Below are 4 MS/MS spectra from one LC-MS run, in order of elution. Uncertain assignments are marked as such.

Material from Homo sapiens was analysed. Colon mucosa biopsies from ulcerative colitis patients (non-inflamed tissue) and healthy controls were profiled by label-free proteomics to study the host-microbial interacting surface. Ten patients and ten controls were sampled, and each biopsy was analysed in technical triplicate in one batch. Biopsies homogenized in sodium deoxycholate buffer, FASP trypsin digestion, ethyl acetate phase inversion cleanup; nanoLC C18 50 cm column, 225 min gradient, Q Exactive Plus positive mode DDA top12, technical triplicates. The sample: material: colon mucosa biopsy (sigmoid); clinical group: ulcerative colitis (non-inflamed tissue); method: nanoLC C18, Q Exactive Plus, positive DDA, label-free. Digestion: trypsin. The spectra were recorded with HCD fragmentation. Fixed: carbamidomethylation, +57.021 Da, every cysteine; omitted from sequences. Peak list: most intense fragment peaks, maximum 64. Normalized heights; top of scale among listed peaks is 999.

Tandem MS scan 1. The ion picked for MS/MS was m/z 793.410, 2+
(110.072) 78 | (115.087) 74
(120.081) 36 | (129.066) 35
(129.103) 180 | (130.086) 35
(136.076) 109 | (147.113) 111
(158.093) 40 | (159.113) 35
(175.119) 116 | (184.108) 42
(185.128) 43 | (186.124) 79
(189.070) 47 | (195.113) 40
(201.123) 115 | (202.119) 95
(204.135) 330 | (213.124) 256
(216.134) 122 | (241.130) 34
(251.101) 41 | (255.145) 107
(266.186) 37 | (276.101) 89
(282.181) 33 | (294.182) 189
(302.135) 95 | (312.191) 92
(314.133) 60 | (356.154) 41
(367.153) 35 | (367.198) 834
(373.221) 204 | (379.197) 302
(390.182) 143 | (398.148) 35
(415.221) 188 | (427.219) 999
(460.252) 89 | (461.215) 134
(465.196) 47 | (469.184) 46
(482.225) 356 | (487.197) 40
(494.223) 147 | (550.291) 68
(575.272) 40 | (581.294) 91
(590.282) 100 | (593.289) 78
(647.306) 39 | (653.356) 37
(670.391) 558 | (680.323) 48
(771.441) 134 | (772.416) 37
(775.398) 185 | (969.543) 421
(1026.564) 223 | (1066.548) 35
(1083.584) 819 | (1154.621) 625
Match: MGSRAGGPTTPLSPTR - 99%
Peak assignments:
(110.072) 78 unassigned | (115.087) 74 unassigned
(120.081) 36 unassigned | (129.066) 35 unassigned
(129.103) 180 unassigned | (130.086) 35 unassigned
(136.076) 109 unassigned | (147.113) 111 unassigned
(158.093) 40 y1-NH3 | (159.113) 35 unassigned
(175.119) 116 y1 | (184.108) 42 unassigned
(185.128) 43 unassigned | (186.124) 79 unassigned
(189.070) 47 b2 | (195.113) 40 unassigned
(201.123) 115 unassigned | (202.119) 95 unassigned
(204.135) 330 unassigned | (213.124) 256 unassigned
(216.134) 122 unassigned | (241.130) 34 unassigned
(251.101) 41 unassigned | (255.145) 107 unassigned
(266.186) 37 unassigned | (276.101) 89 b3
(282.181) 33 unassigned | (294.182) 189 TPL-H2O internal
(302.135) 95 unassigned | (312.191) 92 TPL internal
(314.133) 60 unassigned | (356.154) 41 unassigned
(367.153) 35 unassigned | (367.198) 834 unassigned
(373.221) 204 y3 | (379.197) 302 unassigned
(390.182) 143 unassigned | (398.148) 35 unassigned
(415.221) 188 unassigned | (427.219) 999 unassigned
(460.252) 89 y4 | (461.215) 134 unassigned
(465.196) 47 unassigned | (469.184) 46 unassigned
(482.225) 356 unassigned | (487.197) 40 unassigned
(494.223) 147 unassigned | (550.291) 68 unassigned
(575.272) 40 unassigned | (581.294) 91 unassigned
(590.282) 100 unassigned | (593.289) 78 unassigned
(647.306) 39 unassigned | (653.356) 37 y6-NH3
(670.391) 558 y6 | (680.323) 48 unassigned
(771.441) 134 y7 | (772.416) 37 unassigned
(775.398) 185 unassigned | (969.543) 421 y9
(1026.564) 223 y10 | (1066.548) 35 y11-NH3
(1083.584) 819 y11 | (1154.621) 625 y12

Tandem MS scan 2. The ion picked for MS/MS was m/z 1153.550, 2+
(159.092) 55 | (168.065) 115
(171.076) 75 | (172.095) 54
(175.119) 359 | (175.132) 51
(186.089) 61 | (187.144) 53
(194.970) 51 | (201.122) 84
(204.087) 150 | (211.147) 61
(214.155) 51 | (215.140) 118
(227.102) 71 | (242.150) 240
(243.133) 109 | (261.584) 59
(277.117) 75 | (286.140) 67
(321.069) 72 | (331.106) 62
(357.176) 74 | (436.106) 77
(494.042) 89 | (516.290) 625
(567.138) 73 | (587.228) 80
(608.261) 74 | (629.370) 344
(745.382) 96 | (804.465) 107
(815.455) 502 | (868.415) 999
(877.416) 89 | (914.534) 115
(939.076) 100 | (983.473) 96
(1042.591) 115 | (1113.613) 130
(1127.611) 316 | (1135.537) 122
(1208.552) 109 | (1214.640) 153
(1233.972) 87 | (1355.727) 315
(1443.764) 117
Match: IQCCTSTVNQAQVWIGGNLR as its M+1 isotope - 45% or IQ(deam)CCTSTVNQAQVWIGGNLR - 40%
The extra dalton could be deamidation or an isotope peak.
Peak assignments, taking the likeliest candidate:
(159.092) 55 imm W | (168.065) 115 unassigned
(171.076) 75 unassigned | (172.095) 54 unassigned
(175.119) 359 y1 | (175.132) 51 unassigned
(186.089) 61 unassigned | (187.144) 53 unassigned
(194.970) 51 unassigned | (201.122) 84 TV internal
(204.087) 150 unassigned | (211.147) 61 unassigned
(214.155) 51 a2 | (215.140) 118 unassigned
(227.102) 71 unassigned | (242.150) 240 b2
(243.133) 109 unassigned | (261.584) 59 unassigned
(277.117) 75 unassigned | (286.140) 67 unassigned
(321.069) 72 CC internal | (331.106) 62 unassigned
(357.176) 74 unassigned | (436.106) 77 unassigned
(494.042) 89 unassigned | (516.290) 625 y5
(567.138) 73 unassigned | (587.228) 80 unassigned
(608.261) 74 unassigned | (629.370) 344 y6
(745.382) 96 unassigned | (804.465) 107 unassigned
(815.455) 502 y7 | (868.415) 999 unassigned
(877.416) 89 unassigned | (914.534) 115 y8
(939.076) 100 unassigned | (983.473) 96 unassigned
(1042.591) 115 y9 | (1113.613) 130 y10
(1127.611) 316 unassigned | (1135.537) 122 unassigned
(1208.552) 109 unassigned | (1214.640) 153 unassigned
(1233.972) 87 unassigned | (1355.727) 315 y12
(1443.764) 117 unassigned

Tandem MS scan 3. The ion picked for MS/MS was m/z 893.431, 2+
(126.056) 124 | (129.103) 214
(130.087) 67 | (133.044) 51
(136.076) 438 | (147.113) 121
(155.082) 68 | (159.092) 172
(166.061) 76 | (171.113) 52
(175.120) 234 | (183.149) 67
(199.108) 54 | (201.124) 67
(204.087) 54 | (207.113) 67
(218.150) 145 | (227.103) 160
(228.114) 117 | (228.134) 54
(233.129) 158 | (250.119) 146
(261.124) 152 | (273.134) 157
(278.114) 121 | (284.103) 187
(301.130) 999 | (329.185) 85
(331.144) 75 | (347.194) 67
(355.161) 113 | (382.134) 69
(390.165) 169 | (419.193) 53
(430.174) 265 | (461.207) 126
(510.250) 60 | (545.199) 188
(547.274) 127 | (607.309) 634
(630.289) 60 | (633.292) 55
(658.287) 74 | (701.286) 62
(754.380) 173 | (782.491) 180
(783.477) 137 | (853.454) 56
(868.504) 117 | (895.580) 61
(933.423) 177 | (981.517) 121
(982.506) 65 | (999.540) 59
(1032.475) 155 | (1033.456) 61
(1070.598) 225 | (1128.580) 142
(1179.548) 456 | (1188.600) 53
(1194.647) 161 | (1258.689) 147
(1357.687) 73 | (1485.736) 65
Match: YHEDIFGAVFPYEAK - 99%
Peak assignments:
(126.056) 124 unassigned | (129.103) 214 y1-H2O
(130.087) 67 y1-NH3 | (133.044) 51 unassigned
(136.076) 438 imm Y | (147.113) 121 y1
(155.082) 68 unassigned | (159.092) 172 unassigned
(166.061) 76 unassigned | (171.113) 52 AV internal
(175.120) 234 unassigned | (183.149) 67 unassigned
(199.108) 54 unassigned | (201.124) 67 y2-NH3
(204.087) 54 unassigned | (207.113) 67 unassigned
(218.150) 145 y2 | (227.103) 160 unassigned
(228.114) 117 unassigned | (228.134) 54 GAV internal
(233.129) 158 PY-CO internal | (250.119) 146 unassigned
(261.124) 152 PY internal | (273.134) 157 a2
(278.114) 121 unassigned | (284.103) 187 unassigned
(301.130) 999 b2 | (329.185) 85 y3-H2O
(331.144) 75 unassigned | (347.194) 67 y3
(355.161) 113 unassigned | (382.134) 69 HED internal
(390.165) 169 PYE internal | (419.193) 53 unassigned
(430.174) 265 b3 | (461.207) 126 PYEA internal
(510.250) 60 y4 | (545.199) 188 b4
(547.274) 127 unassigned | (607.309) 634 y5
(630.289) 60 a5 | (633.292) 55 unassigned
(658.287) 74 b5 | (701.286) 62 unassigned
(754.380) 173 y6 | (782.491) 180 unassigned
(783.477) 137 unassigned | (853.454) 56 y7
(868.504) 117 unassigned | (895.580) 61 unassigned
(933.423) 177 b8 | (981.517) 121 y9
(982.506) 65 unassigned | (999.540) 59 unassigned
(1032.475) 155 b9 | (1033.456) 61 unassigned
(1070.598) 225 unassigned | (1128.580) 142 y10
(1179.548) 456 b10 | (1188.600) 53 unassigned
(1194.647) 161 unassigned | (1258.689) 147 unassigned
(1357.687) 73 unassigned | (1485.736) 65 y13

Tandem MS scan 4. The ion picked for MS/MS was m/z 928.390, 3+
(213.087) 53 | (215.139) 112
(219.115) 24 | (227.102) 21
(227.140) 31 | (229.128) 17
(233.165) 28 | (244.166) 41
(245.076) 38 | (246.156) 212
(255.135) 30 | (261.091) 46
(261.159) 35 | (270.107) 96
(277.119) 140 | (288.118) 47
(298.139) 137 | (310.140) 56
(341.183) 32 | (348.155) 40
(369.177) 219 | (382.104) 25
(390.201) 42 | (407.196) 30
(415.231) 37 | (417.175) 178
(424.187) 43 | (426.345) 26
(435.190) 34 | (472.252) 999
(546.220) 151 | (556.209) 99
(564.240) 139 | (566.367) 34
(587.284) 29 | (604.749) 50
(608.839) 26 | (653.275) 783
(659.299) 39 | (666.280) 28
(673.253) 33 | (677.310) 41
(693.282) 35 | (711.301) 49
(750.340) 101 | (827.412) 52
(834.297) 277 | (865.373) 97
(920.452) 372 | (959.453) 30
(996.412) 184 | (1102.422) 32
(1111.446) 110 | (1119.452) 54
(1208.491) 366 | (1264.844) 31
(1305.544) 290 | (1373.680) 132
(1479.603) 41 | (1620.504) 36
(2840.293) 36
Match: SVMEQN(deam)WDELASSPPDMDYDPEAR - 45% or SVMEQ(deam)NWDELASSPPDMDYDPEAR - 30% or SVMEQNWDELASSPPDMDYDPEAR as its M+1 isotope - 10%
Peak assignments, taking the likeliest candidate:
(213.087) 53 PD internal | (215.139) 112 unassigned
(219.115) 24 unassigned | (227.102) 21 PE internal
(227.140) 31 unassigned | (229.128) 17 y2-NH3
(233.165) 28 unassigned | (244.166) 41 unassigned
(245.076) 38 DE internal | (246.156) 212 y2
(255.135) 30 unassigned | (261.091) 46 ME internal
(261.159) 35 unassigned | (270.107) 96 unassigned
(277.119) 140 unassigned | (288.118) 47 unassigned
(298.139) 137 PEA internal | (310.140) 56 PPD internal
(341.183) 32 unassigned | (348.155) 40 unassigned
(369.177) 219 SSPP internal | (382.104) 25 unassigned
(390.201) 42 unassigned | (407.196) 30 unassigned
(415.231) 37 unassigned | (417.175) 178 unassigned
(424.187) 43 y7-H2O 2+ | (426.345) 26 unassigned
(435.190) 34 unassigned | (472.252) 999 y4
(546.220) 151 unassigned | (556.209) 99 PPDMD internal
(564.240) 139 unassigned | (566.367) 34 unassigned
(587.284) 29 y5 | (604.749) 50 y10 2+
(608.839) 26 unassigned | (653.275) 783 y11 2+
(659.299) 39 unassigned | (666.280) 28 unassigned
(673.253) 33 b6-NH3 | (677.310) 41 unassigned
(693.282) 35 unassigned | (711.301) 49 unassigned
(750.340) 101 y6 | (827.412) 52 unassigned
(834.297) 277 unassigned | (865.373) 97 y7
(920.452) 372 unassigned | (959.453) 30 unassigned
(996.412) 184 y8 | (1102.422) 32 b9-H2O
(1111.446) 110 y9 | (1119.452) 54 unassigned
(1208.491) 366 y10 | (1264.844) 31 unassigned
(1305.544) 290 y11 | (1373.680) 132 unassigned
(1479.603) 41 y13 | (1620.504) 36 unassigned
(2840.293) 36 unassigned